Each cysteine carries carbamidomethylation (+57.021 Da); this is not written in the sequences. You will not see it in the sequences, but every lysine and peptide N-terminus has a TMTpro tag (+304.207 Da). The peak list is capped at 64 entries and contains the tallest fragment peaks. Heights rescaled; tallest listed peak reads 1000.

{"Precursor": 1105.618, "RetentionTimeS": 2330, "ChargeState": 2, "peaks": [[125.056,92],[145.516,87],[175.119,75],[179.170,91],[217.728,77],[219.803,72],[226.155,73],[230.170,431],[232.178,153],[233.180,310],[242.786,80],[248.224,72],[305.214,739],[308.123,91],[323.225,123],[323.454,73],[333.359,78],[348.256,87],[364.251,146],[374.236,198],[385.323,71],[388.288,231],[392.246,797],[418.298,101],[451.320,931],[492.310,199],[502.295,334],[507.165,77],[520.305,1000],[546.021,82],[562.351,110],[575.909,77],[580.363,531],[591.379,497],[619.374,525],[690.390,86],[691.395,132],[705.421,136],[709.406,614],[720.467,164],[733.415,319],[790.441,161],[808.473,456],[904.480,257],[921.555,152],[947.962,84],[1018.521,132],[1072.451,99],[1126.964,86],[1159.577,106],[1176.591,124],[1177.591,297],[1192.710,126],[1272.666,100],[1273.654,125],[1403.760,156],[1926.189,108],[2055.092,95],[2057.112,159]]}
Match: SQVNGNNGTLIVEEK (confidence 0.99)
Mods: only the fixed ones
Monoisotopic mass: 2209.2200 Da
Backbone bonds with an ion: 13 of 14
Neutral mass: 2209.221 Da
Peak labels: y1 (451.320), y2 (580.363), y3 (709.406), y4 (808.473), y5 (921.555), y8 (1192.710), b1 (392.246), b2 (520.305), b3 (619.374), b4 (733.415), b5 (790.441), b6 (904.480), b7 (1018.521), b9 (1176.591), y2-H2O (562.351), y3-H2O (691.395), y10-NH3 (1403.760), b2-H2O (502.295), b9-NH3 (1159.577), a1 (364.251), a2 (492.310), a3 (591.379), a4 (705.421), tag ion (305.214)

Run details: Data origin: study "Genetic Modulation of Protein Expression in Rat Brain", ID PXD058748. Material from Rattus norvegicus was analysed. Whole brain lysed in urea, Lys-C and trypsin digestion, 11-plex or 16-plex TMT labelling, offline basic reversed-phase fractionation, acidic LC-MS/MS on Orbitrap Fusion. Sample conditions: material: whole brain. Digestion of the proteins employed trypsin. Data were collected with HCD fragmentation on Orbitrap Fusion.